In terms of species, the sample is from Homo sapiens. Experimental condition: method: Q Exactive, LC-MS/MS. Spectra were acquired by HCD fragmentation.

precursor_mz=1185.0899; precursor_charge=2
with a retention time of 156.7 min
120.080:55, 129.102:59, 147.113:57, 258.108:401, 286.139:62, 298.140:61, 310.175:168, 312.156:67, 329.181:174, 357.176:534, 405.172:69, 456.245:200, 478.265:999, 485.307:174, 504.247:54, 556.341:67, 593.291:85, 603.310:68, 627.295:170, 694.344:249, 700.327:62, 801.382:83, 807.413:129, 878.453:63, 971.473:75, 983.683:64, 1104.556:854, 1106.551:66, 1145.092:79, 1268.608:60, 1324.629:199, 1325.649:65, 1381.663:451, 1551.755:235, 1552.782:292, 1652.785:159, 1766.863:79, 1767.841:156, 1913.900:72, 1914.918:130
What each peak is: {"120.080": "F immonium", "129.102": "y1-H2O", "147.113": "y1", "258.108": "b3", "286.139": "internal GEV", "298.140": "internal PEA", "310.175": "y2", "329.181": "a4", "357.176": "b4", "456.245": "b5", "478.265": "y4", "593.291": "y5", "603.310": "b6", "627.295": "internal PEAITD", "694.344": "y6", "700.327": "b7-NH3", "801.382": "b8-NH3", "807.413": "y7", "878.453": "y8", "971.473": "b10-NH3", "1104.556": "y10", "1324.629": "y12", "1381.663": "y13", "1551.755": "y15", "1652.785": "y16", "1766.863": "y17", "1913.900": "y18", "1914.918": "y18 iso1"}
Possible peptides:
* AGEVVFNTGLGGYPEAITDPAYK 0.99
Modifications: none
Chemical formula: C108H161N25O35
Calculated mass: 2368.1587 Da
Error: +2.8 ppm
Share of listed intensity explained: 83%
Bond coverage: 16 of 22
Organism: Homo sapiens
Observed mass: 2368.165 Da
Residues the ladder does not order: A1-E3, G9-L10, G12-Y13, P14-E15, P20-A21